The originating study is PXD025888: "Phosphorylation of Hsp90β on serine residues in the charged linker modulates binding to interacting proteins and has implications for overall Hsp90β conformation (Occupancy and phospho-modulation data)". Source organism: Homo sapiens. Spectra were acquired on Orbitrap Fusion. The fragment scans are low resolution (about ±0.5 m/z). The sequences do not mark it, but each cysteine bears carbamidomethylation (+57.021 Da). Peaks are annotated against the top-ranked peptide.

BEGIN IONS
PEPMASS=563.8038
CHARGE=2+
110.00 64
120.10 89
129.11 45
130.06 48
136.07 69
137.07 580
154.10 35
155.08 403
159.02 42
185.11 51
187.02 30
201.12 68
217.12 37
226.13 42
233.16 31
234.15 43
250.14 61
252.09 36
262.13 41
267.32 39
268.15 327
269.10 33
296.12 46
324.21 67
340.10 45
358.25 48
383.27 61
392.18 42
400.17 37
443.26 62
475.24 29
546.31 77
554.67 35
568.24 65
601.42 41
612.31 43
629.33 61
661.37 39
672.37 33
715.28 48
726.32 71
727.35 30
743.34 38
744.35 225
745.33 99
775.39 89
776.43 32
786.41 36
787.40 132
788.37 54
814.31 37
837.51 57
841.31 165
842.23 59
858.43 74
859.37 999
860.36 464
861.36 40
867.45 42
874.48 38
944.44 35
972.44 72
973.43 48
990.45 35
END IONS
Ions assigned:
155.08  y1
268.15  y2
383.27  y3
443.26  b3
629.33  b4
744.35  b5
859.37  b6
972.44  b7
137.07  y1-18
262.13  b2-18
612.31  b4-17
726.32  b5-18
841.31  b6-18
252.09  a2
944.44  a7
136.07  imm. Y
159.02  imm. W
745.33  b5 isotope
842.23  b6-18 isotope
860.36  b6 isotope
973.43  b7 isotope
Ranking:
- R[+10.0083]LYWDDLK[+8.0142] 99%
Modifications: a heavy SILAC label on R1 and a heavy SILAC label on K8
Chemical formula: C40[13C]12H77N7[15N]6O14
Matched intensity: 65%